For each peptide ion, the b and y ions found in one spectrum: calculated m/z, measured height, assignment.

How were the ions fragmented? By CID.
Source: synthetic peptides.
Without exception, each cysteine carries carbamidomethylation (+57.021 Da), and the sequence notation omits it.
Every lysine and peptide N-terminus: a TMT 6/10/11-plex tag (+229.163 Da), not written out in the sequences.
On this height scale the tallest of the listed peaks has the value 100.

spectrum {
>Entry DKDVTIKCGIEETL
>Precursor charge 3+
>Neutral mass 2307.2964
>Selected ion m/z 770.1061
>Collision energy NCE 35
#m/z,intensità,assegnazione
345.197,13,b1
351.731,4,b2 2+
409.245,100,b3 2+
458.779,13,b4 2+
509.303,17,b5 2+
565.845,13,b6 2+
589.818,2,y8 2+
661.340,2,y6
702.455,2,b2
744.474,53,b7 2+
746.418,2,y11 2+
817.482,13,b3
821.371,4,y7
824.489,6,b8 2+
853.000,23,b9 2+
909.542,45,b10 2+
916.550,6,b4
974.063,30,b11 2+
982.561,26,y13 2+
1017.598,4,b5
1038.584,43,b12 2+
1089.108,2,b13 2+
1130.682,6,b6
1178.629,11,y8
1291.713,4,y9
1392.761,4,y10
1491.829,13,y11
}

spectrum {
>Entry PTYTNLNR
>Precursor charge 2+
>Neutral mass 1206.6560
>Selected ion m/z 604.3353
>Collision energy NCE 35
#m/z,intensità,assegnazione
175.119,17,y1
289.162,6,y2
327.223,4,b1
402.246,25,y3
428.271,33,b2
441.227,4,y7 2+
516.289,19,y4
591.334,69,b3
617.337,25,y5
692.382,40,b4
780.400,27,y6
806.425,100,b5
881.448,25,y7
919.509,71,b6
1033.552,85,b7
}

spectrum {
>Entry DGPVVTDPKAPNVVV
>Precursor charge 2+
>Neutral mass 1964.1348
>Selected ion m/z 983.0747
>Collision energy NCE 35
#m/z,intensità,assegnazione
345.197,7,b1
402.219,1,b2
499.271,2,b3
527.319,12,y5
598.356,7,y6
684.400,8,b9 2+
697.408,10,b5
719.919,15,b10 2+
768.445,3,b11 2+
798.456,5,b6
810.980,2,y14 2+
825.467,14,b12 2+
875.001,31,b13 2+
913.483,100,b7
924.535,30,b14 2+
955.614,2,y7
1052.667,74,y8
1167.693,3,y9
1268.741,5,y10
1367.793,4,b9
1438.831,4,b10
1620.952,3,y14
}

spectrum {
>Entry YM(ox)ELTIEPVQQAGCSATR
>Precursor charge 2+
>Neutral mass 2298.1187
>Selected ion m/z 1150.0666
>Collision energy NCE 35
#m/z,intensità,assegnazione
651.288,9,y6
669.312,9,b3
722.325,9,y7
782.396,18,b4
883.443,18,b5
978.442,27,y9
996.527,18,b6
1125.570,55,b7
1174.563,100,y11
1303.606,64,y12
1416.690,27,y13
1517.738,36,y14
1630.822,27,y15
1759.864,9,y16
}

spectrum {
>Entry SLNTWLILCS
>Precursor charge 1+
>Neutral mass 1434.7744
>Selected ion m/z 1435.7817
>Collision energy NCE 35
#m/z,intensità,assegnazione
430.286,1,b2
544.329,5,b3
645.377,11,b4
831.456,31,b5
944.540,72,b6
1057.624,100,b7
1170.708,68,b8
1330.739,34,b9
}

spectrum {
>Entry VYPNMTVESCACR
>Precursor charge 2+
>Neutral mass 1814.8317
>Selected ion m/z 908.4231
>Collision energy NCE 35
#m/z,intensità,assegnazione
329.239,28,b1
335.150,2,y2
406.187,1,y3
491.708,5,y8 2+
492.302,48,b2
566.217,4,y4
589.355,8,b3
653.249,39,y5
662.776,2,y11 2+
703.398,11,b4
744.307,9,y12 2+
782.292,15,y6
834.438,15,b5
881.360,21,y7
935.486,9,b6
982.408,14,y8
1034.554,13,b7
1113.449,12,y9
1163.597,28,b8
1227.491,6,y10
1250.629,5,b9
1324.544,100,y11
1410.660,3,b10
1481.697,4,b11
1487.608,50,y12
1641.727,7,b12
}

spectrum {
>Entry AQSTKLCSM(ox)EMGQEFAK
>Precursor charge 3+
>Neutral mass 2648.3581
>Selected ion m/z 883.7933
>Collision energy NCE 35
#m/z,intensità,assegnazione
376.276,8,y1
447.313,4,y2
544.347,4,b6 2+
594.381,12,y3
624.363,8,b7 2+
667.879,8,b8 2+
723.424,8,y4
805.918,8,b10 2+
851.482,100,y5
871.438,4,b11 2+
908.504,16,y6
963.978,4,b13 2+
1028.499,8,b14 2+
1039.544,8,y7
1137.552,4,b16 2+
1247.718,12,b7
}

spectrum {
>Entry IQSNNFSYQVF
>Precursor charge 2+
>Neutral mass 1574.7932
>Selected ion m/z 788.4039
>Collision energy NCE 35
#m/z,intensità,assegnazione
393.213,20,y3
471.313,20,b2
643.309,20,y5
672.388,20,b4
933.499,100,b6
1020.531,80,b7
1183.594,100,b8
1311.653,60,b9
}

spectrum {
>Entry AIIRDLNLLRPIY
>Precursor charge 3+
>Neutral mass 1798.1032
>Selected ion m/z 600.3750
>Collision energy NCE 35
#m/z,intensità,assegnazione
301.207,15,b1
342.242,25,b4 2+
392.218,20,y3
399.755,100,b5 2+
414.291,35,b2
456.297,10,b6 2+
513.319,55,b7 2+
527.375,35,b3
548.319,35,y4
558.824,15,y9 2+
569.861,55,b8 2+
626.403,65,b9 2+
661.403,45,y5
683.477,20,b4
693.417,10,y11 2+
704.453,50,b10 2+
749.959,25,y12 2+
752.980,5,b11 2+
774.487,30,y6
888.530,30,y7
1001.614,30,y8
1116.641,15,y9
}

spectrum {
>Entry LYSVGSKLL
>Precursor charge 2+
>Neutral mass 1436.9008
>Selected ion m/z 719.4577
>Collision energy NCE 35
#m/z,intensità,assegnazione
343.254,36,b1
466.803,3,y7 2+
506.318,32,b2
593.350,35,b3
597.368,95,b7 2+
602.444,11,y3
653.910,100,b8 2+
689.476,13,y4
692.418,24,b4
746.497,60,y5
749.440,12,b5
836.472,6,b6
845.566,26,y6
932.598,53,y7
1095.661,78,y8
}

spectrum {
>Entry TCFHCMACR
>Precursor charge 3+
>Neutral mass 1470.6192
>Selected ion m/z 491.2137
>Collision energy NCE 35
#m/z,intensità,assegnazione
175.119,3,y1
331.218,3,b1
335.150,5,y2
349.133,8,y5 2+
388.192,38,b4 2+
406.187,27,y3
417.662,22,y6 2+
468.207,45,b5 2+
533.727,11,b6 2+
537.227,52,y4
569.246,16,b7 2+
571.212,4,y8 2+
638.317,61,b3
649.261,5,b8 2+
697.258,100,y5
775.376,15,b4
834.317,4,y6
}